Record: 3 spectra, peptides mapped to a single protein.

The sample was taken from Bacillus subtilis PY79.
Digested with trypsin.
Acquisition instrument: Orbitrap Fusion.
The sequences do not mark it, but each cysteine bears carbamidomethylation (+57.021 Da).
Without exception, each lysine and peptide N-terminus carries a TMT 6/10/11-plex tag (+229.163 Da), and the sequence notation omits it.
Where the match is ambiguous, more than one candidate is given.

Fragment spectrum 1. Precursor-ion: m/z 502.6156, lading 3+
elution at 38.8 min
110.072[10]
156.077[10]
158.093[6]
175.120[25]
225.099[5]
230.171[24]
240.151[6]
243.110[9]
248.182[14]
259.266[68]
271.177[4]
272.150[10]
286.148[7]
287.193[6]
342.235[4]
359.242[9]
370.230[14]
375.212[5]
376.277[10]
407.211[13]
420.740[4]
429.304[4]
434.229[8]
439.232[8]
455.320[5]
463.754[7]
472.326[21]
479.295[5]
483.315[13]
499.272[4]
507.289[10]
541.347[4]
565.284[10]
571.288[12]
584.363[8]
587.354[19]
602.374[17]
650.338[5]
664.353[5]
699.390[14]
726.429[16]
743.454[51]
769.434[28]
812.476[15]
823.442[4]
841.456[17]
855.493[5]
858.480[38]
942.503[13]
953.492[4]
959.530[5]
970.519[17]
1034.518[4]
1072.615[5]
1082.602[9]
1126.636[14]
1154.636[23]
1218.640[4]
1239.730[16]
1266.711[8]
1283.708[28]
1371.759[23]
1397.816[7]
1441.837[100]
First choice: GM(+15.99)LTDRDIALR
P(correct): 99%
What each peak is:
110.072[10] = n/a
156.077[10] = n/a
158.093[6] = y_1-NH3
175.120[25] = y_1
225.099[5] = n/a
230.171[24] = whole tag
240.151[6] = n/a
243.110[9] = n/a
248.182[14] = n/a
259.266[68] = n/a
271.177[4] = y_2-NH3
272.150[10] = n/a
286.148[7] = n/a
287.193[6] = b_1
342.235[4] = n/a
359.242[9] = y_3
370.230[14] = b_2-CH4SO
375.212[5] = n/a
376.277[10] = n/a
407.211[13] = n/a
420.740[4] = y_7-H2O 2+
429.304[4] = n/a
434.229[8] = b_2
439.232[8] = n/a
455.320[5] = n/a
463.754[7] = n/a
472.326[21] = y_4
479.295[5] = n/a
483.315[13] = b_3-CH4SO
499.272[4] = n/a
507.289[10] = n/a
541.347[4] = n/a
565.284[10] = n/a
571.288[12] = n/a
584.363[8] = b_4-CH4SO
587.354[19] = y_5
602.374[17] = n/a
650.338[5] = n/a
664.353[5] = n/a
699.390[14] = b_5-CH4SO
726.429[16] = y_6-NH3
743.454[51] = y_6
769.434[28] = n/a
812.476[15] = n/a
823.442[4] = n/a
841.456[17] = y_7-NH3
855.493[5] = b_6-CH4SO
858.480[38] = y_7
942.503[13] = y_8-NH3
953.492[4] = n/a
959.530[5] = y_8
970.519[17] = b_7-CH4SO
1034.518[4] = b_7
1072.615[5] = y_9
1082.602[9] = n/a
1126.636[14] = n/a
1154.636[23] = b_9-CH4SO
1218.640[4] = b_9
1239.730[16] = n/a
1266.711[8] = n/a
1283.708[28] = n/a
1371.759[23] = n/a
1397.816[7] = n/a
1441.837[100] = n/a

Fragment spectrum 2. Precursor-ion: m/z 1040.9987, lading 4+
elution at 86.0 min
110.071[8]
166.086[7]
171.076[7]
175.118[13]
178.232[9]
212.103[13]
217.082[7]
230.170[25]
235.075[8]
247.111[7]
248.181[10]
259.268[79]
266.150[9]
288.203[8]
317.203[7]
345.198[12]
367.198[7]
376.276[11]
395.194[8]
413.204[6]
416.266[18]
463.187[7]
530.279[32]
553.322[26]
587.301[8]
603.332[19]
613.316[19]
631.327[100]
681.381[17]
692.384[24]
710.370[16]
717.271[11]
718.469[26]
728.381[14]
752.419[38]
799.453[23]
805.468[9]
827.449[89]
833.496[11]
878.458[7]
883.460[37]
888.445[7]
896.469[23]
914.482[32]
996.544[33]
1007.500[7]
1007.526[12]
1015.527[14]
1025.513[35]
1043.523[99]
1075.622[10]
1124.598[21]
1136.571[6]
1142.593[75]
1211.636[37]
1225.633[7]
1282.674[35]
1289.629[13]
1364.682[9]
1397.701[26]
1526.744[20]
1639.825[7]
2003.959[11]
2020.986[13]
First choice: DGQTPVSEVM(+15.99)STELVSGNPNM(+15.99)SLEDASQLMAQHQIR
P(correct): 99%
What each peak is:
110.071[8] = imm H
166.086[7] = n/a
171.076[7] = n/a
175.118[13] = y_1
178.232[9] = n/a
212.103[13] = int. NP
217.082[7] = int. SE
230.170[25] = whole tag
235.075[8] = int. M(+15.99)S
247.111[7] = int. VM(+15.99)
248.181[10] = n/a
259.268[79] = n/a
266.150[9] = n/a
288.203[8] = y_2
317.203[7] = a_1
345.198[12] = b_1
367.198[7] = n/a
376.276[11] = n/a
395.194[8] = n/a
413.204[6] = int. PVSE
416.266[18] = y_3
463.187[7] = int. SEVM(+15.99)
530.279[32] = b_3
553.322[26] = y_4
587.301[8] = n/a
603.332[19] = a_4
613.316[19] = b_4-H2O
631.327[100] = b_4
681.381[17] = y_5
692.384[24] = n/a
710.370[16] = b_5-H2O
717.271[11] = n/a
718.469[26] = n/a
728.381[14] = b_5
752.419[38] = y_6
799.453[23] = a_6
805.468[9] = n/a
827.449[89] = b_6
833.496[11] = n/a
878.458[7] = n/a
883.460[37] = y_7
888.445[7] = n/a
896.469[23] = b_7-H2O
914.482[32] = b_7
996.544[33] = y_8
1007.500[7] = n/a
1007.526[12] = n/a
1015.527[14] = a_8
1025.513[35] = b_8-H2O
1043.523[99] = b_8
1075.622[10] = n/a
1124.598[21] = y_9
1136.571[6] = n/a
1142.593[75] = b_9
1211.636[37] = y_10
1225.633[7] = b_10-CH4SO
1282.674[35] = y_11
1289.629[13] = b_10
1364.682[9] = n/a
1397.701[26] = y_12
1526.744[20] = y_13
1639.825[7] = y_14
2003.959[11] = n/a
2020.986[13] = y_18-CH4SO

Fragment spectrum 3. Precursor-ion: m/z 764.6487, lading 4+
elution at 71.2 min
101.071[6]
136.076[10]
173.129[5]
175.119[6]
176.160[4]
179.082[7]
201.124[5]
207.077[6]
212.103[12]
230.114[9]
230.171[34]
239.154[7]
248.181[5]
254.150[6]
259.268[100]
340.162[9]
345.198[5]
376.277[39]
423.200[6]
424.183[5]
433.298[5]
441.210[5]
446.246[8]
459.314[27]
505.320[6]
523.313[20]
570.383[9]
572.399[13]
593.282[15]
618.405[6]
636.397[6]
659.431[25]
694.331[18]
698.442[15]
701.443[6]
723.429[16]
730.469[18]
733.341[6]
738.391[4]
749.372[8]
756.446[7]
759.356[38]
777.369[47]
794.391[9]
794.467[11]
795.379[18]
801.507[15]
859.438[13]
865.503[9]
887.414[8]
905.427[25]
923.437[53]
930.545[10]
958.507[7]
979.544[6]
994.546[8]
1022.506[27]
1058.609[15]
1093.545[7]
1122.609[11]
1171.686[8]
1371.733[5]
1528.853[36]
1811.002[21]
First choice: DTM(+15.99)TTQVATVSPNQTIQEAASLM(+15.99)K
P(correct): 99%
What each peak is:
101.071[6] = imm Q
136.076[10] = n/a
173.129[5] = n/a
175.119[6] = n/a
176.160[4] = n/a
179.082[7] = n/a
201.124[5] = n/a
207.077[6] = n/a
212.103[12] = int. AAS-H2O
230.114[9] = int. AAS
230.171[34] = whole tag
239.154[7] = n/a
248.181[5] = n/a
254.150[6] = n/a
259.268[100] = n/a
340.162[9] = int. PNQ
345.198[5] = b_1
376.277[39] = y_1
423.200[6] = n/a
424.183[5] = n/a
433.298[5] = n/a
441.210[5] = int. PNQT
446.246[8] = b_2
459.314[27] = y_2-CH4SO
505.320[6] = n/a
523.313[20] = y_2
570.383[9] = n/a
572.399[13] = y_3-CH4SO
593.282[15] = b_3
618.405[6] = n/a
636.397[6] = y_3
659.431[25] = y_4-CH4SO
694.331[18] = b_4
698.442[15] = n/a
701.443[6] = n/a
723.429[16] = y_4
730.469[18] = y_5-CH4SO
733.341[6] = n/a
738.391[4] = n/a
749.372[8] = n/a
756.446[7] = n/a
759.356[38] = n/a
777.369[47] = b_5-H2O
794.391[9] = n/a
794.467[11] = y_5
795.379[18] = b_5
801.507[15] = y_6-CH4SO
859.438[13] = b_6-CH4SO
865.503[9] = y_6
887.414[8] = n/a
905.427[25] = b_6-H2O
923.437[53] = b_6
930.545[10] = y_7-CH4SO
958.507[7] = b_7-CH4SO
979.544[6] = n/a
994.546[8] = y_7
1022.506[27] = b_7
1058.609[15] = y_8-CH4SO
1093.545[7] = b_8
1122.609[11] = y_8
1171.686[8] = y_9-CH4SO
1371.733[5] = n/a
1528.853[36] = n/a
1811.002[21] = n/a

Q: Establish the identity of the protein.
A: CBS domain-containing protein YhcV (yhcV, P54606).

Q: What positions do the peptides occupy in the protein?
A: DTMTTQVATVSPNQTIQEAASLMK (6-29), GMLTDRDIALR (46-56), DGQTPVSEVMSTELVSGNPNMSLEDASQLMAQHQIR (63-98).

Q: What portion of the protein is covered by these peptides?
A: Residue count: 71 covered of 140 total (51%).